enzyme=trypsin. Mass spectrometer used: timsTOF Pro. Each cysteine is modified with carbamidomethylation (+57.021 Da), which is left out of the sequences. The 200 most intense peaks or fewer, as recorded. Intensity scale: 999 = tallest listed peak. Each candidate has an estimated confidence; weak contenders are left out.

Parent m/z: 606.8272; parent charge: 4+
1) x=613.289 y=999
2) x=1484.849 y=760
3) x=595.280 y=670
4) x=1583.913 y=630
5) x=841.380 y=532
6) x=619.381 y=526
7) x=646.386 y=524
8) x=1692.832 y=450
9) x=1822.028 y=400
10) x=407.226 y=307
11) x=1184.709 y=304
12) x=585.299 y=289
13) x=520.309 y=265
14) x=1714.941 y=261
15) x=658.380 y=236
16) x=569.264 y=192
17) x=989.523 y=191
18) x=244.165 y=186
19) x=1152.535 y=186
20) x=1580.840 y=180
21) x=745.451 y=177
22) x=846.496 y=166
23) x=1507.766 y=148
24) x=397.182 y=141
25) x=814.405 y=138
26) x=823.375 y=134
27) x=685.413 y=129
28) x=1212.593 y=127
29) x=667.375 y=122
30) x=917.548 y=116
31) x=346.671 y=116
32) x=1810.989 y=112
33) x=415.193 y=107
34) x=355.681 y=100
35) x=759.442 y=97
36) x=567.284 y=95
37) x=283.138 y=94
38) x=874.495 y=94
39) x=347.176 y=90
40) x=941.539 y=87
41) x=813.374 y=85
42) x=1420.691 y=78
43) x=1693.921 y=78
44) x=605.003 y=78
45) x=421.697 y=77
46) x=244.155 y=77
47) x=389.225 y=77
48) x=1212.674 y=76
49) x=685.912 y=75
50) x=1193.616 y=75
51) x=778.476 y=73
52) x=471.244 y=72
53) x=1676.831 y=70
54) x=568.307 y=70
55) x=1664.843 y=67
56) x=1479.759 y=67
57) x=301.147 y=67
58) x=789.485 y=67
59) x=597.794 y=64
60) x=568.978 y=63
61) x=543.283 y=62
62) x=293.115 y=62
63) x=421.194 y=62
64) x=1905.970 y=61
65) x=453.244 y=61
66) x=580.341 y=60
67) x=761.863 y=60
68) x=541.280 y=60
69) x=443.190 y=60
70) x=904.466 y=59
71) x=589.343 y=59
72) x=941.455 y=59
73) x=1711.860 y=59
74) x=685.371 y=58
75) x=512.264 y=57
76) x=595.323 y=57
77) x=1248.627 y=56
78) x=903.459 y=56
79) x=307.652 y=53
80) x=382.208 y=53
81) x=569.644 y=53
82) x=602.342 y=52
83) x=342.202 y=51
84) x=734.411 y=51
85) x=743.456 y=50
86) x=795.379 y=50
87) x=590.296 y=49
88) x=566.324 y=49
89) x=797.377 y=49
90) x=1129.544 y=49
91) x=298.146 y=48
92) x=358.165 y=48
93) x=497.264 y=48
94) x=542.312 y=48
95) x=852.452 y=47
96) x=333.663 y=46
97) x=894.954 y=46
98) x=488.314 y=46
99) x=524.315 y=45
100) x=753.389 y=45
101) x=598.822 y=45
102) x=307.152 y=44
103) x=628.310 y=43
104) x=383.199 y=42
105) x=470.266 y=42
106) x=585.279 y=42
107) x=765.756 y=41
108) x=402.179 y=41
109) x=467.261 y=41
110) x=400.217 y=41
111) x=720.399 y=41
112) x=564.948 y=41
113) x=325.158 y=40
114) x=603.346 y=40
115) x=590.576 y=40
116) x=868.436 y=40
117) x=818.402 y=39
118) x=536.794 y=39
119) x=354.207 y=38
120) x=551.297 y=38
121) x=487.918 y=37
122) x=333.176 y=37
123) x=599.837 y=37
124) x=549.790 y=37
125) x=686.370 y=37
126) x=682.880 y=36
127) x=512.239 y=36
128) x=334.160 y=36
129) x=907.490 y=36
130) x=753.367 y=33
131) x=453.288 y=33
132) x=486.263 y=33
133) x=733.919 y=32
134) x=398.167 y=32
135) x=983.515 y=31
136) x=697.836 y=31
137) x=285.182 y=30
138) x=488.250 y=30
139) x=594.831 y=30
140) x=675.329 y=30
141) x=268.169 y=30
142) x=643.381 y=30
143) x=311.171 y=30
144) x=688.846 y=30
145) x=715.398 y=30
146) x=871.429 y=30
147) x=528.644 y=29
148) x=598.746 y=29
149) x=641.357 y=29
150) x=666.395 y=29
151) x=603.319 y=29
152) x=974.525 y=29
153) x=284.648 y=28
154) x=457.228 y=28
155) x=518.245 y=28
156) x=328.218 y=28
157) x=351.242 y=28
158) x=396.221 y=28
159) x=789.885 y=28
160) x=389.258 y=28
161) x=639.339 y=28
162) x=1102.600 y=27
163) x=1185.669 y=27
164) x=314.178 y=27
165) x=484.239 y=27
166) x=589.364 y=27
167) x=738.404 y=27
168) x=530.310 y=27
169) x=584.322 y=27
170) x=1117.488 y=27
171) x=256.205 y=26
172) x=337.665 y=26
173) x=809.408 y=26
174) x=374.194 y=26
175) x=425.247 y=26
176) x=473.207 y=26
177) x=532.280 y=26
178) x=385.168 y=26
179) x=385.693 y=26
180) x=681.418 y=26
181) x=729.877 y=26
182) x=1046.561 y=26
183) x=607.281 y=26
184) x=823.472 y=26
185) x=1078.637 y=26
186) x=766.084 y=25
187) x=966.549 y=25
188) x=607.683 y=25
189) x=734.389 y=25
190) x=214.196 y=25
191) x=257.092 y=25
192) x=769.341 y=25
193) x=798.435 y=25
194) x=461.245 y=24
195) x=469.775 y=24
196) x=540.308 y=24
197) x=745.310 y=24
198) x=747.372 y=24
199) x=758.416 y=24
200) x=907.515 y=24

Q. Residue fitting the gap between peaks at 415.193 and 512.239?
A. Peak-to-peak difference 97.046; matches proline (P), residue mass 97.053.

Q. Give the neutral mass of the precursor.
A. In daltons, 2423.280, from (m/z − 1.00728) × 4.

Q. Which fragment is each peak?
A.
  244.165 y2
  407.226 y3
  520.309 y4
  619.381 y5
  789.485 y7
  846.496 y8
  917.548 y9
  1184.709 y12
  685.413 y14^2
  1484.849 y15
  1583.913 y16
  528.644 y16^3
  1714.941 y17
  765.756 y22^3
  415.193 b3
  512.239 b4
  613.289 b5
  307.152 b5^2
  355.681 b6^2
  841.380 b7
  421.194 b7^2
  697.836 b13^2
  1507.766 b14
  789.885 b15^2
  818.402 b16^2
  1692.832 b17
  564.948 b17^3
  903.459 b18^2
  602.342 y5-17
  733.919 y15-18^2
  734.411 y15-17^2
  397.182 b3-18
  398.167 b3-17
  595.280 b5-18
  298.146 b5-18^2
  346.671 b6-18^2
  823.375 b7-18
  688.846 b13-18^2
  809.408 b16-18^2
  894.954 b18-17^2
  585.299 a5
  1479.759 a14
  1664.843 a17
  301.147 internal DGK
  396.221 internal PGLAG
  400.217 internal VDGK
  453.244 internal PGLAGG
  628.310 internal PMVDGK
  347.176 b6-18^2 13C
  603.346 y5-17 13C
  685.912 y14^2 13C
  766.084 y22^3 13C

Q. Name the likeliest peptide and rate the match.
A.
1) EERPTPMVDGKPGLAGGIVIYPK - secure

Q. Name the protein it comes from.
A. Prepilin-type N-terminal cleavage/methylation domain-containing protein (Amuc_1523, B2ULF7), residues 211 to 233.

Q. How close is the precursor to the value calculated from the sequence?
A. The deviation from the calculated m/z of 606.8293 is -3.5 ppm.

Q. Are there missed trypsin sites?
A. Count: 0.